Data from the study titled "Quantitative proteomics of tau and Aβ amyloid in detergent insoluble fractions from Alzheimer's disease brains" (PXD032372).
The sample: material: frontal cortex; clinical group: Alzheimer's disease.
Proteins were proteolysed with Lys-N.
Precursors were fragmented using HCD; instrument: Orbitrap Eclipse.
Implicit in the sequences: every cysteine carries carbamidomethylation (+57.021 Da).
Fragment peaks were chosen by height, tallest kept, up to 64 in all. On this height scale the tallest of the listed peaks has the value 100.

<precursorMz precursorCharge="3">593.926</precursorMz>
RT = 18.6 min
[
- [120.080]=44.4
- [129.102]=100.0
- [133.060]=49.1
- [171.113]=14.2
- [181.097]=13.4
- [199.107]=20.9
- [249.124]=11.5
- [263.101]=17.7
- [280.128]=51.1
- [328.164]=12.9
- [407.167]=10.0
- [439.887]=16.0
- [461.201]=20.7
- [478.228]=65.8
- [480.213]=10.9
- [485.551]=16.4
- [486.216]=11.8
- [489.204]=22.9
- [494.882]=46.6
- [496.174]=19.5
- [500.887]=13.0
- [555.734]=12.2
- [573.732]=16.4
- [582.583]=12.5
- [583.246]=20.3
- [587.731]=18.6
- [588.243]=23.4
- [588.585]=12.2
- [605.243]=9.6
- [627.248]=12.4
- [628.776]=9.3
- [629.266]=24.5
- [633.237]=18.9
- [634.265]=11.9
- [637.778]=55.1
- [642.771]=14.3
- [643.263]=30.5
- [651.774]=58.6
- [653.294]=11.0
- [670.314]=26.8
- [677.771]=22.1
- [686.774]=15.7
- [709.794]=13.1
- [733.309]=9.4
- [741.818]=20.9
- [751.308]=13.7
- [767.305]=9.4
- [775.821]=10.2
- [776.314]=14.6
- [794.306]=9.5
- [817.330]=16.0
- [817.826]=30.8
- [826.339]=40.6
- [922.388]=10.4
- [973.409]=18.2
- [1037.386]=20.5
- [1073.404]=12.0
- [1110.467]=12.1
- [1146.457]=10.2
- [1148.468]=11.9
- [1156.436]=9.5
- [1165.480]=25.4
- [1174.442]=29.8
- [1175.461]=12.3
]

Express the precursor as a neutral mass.
In daltons, 1778.756, from (m/z − 1.00728) × 3.

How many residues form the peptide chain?
Length: 15 residues.

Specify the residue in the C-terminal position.
Asparagine, i.e. N.

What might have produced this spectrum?
#1 KTDTSHHDQDHPTFN [confident]

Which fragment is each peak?
immonium F at 120.080 | y(1) at 133.060 | PT-CO internal at 171.113 | PT-H2O internal at 181.097 | PT internal at 199.107 | TF internal at 249.124 | y(2)-NH3 at 263.101 | y(2) at 280.128 | y(4)-NH3 at 461.201 | y(4) at 478.228 | HDQD internal at 496.174 | y(9)(2+) at 555.734 | b(10)(2+) at 583.246 | prec-NH3(3+) at 588.243 | b(11)-H2O(2+) at 642.771 | b(11)-NH3(2+) at 643.263 | b(11)(2+) at 651.774 | b(6)-NH3 at 653.294 | b(6) at 670.314 | y(12)-NH3(2+) at 709.794 | b(13)-H2O(2+) at 741.818 | y(13)-NH3(2+) at 767.305 | y(13)(2+) at 775.821 | y(14)-H2O(2+) at 817.330 | y(14)-NH3(2+) at 817.826 | y(14)(2+) at 826.339 | b(8) at 922.388 | y(8) at 973.409 | y(9) at 1110.467 | b(10)-NH3 at 1148.468 | b(10) at 1165.480

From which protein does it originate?
Alpha-1-antitrypsin (SERPINA1, P01009), residues 34 to 48.

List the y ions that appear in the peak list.
y1, y2, y4, y8, y9, y13 and y14.

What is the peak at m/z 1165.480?
The ion at m/z 1165.480 is b(10), corresponding to the first 10 residues (KTDTSHHDQD), charge 1+.

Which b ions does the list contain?
b6, b8, b10 and b11.